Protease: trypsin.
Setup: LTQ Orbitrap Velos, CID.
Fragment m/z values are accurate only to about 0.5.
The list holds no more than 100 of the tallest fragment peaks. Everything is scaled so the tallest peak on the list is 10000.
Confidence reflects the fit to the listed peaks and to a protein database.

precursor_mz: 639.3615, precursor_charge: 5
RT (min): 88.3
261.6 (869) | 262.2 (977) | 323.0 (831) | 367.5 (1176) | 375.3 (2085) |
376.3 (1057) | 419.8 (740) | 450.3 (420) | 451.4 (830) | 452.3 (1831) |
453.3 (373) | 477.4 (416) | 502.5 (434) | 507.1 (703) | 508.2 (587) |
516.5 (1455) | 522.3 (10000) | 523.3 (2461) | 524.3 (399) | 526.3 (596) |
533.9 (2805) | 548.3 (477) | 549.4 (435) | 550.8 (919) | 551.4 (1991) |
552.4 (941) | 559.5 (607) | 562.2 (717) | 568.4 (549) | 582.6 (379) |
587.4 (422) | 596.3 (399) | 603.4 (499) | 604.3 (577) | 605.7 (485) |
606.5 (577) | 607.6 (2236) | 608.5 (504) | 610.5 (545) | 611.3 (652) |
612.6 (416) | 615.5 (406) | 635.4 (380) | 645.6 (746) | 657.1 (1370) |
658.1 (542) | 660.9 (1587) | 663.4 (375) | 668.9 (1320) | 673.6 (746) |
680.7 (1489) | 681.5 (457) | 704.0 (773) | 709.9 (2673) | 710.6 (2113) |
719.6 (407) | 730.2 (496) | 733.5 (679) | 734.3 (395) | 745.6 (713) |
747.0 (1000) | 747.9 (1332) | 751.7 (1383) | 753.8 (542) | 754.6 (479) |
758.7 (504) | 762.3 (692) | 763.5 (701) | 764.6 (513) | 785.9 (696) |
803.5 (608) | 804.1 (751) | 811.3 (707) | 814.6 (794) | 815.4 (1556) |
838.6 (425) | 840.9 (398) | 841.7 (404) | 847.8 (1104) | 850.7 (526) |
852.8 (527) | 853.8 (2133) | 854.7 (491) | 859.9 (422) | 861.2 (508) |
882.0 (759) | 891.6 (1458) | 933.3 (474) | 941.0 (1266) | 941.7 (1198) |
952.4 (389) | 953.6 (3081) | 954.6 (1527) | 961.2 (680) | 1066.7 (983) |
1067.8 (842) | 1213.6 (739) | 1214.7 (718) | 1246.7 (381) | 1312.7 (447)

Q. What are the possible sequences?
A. [iTRAQ8plex]-FVSISDLFVPK[iTRAQ8plex]DLGTDSQIFISR, probability 0.99

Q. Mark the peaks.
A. 262.2 = y2+, 375.3 = y3+, 452.3 = b1+, 453.3 = b1+ isotope, 522.3 = y4+, 523.3 = y4+ isotope, 533.9 = y9++ or b7++, 551.4 = b2+, 552.4 = b2+ isotope, 607.6 = b8++, 635.4 = y5+, 657.1 = b9++, 660.9 = y15+++, 709.9 = y16+++, 733.5 = b4-H2O+, 747.9 = y17+++, 751.7 = b4+, 763.5 = y6+, 838.6 = b5+, 850.7 = y7+, 941.0 = y14++, 953.6 = b6+, 954.6 = b6+ isotope, 1066.7 = y9+ or b7+, 1213.6 = b8+

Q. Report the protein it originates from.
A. Rab GDP dissociation inhibitor beta (Gdi2, P50399, Rattus norvegicus), residues 380 to 402.

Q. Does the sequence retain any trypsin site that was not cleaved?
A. Uncut after K11; total 1.